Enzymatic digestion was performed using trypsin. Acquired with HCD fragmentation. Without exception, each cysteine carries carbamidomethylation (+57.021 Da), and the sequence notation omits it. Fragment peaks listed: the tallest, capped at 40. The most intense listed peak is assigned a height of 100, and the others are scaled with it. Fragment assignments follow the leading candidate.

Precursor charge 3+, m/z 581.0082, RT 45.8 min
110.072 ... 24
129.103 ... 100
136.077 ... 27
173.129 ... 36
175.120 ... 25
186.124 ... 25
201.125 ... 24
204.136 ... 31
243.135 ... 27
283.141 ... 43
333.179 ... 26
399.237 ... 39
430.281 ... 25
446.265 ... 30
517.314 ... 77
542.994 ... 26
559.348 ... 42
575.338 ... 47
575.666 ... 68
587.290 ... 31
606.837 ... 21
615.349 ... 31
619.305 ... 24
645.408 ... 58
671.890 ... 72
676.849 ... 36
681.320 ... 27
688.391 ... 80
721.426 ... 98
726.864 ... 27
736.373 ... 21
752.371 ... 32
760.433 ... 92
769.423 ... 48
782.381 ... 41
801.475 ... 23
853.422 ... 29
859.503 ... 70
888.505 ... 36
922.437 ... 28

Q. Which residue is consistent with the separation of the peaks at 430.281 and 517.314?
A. Peak-to-peak difference 87.033; matches serine (S), residue mass 87.032.

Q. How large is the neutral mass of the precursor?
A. Neutral mass = 3 × (m/z − 1.00728) = 1740.003 Da.

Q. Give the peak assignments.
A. 175.120 (y(1) +R), 430.281 (y(4) +GVV), 517.314 (y(5) +S), 645.408 (y(6) +K), 760.433 (y(7) +D), 859.503 (y(8) +V), 615.349 (y(11)^2+ +QEI), 671.890 (y(12)^2+ +I), 721.426 (y(13)^2+ +V), 542.994 (y(15)^3+ +GK), 399.237 (b(4)), 769.423 (b(7) +IQE), 606.837 (y(11)-17^2+), 283.141 (b(3)-17), 186.124 (internal GK), 243.135 (internal EI)

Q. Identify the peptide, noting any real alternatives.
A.
#1 NGKVIQEIVDKSGVVR	secure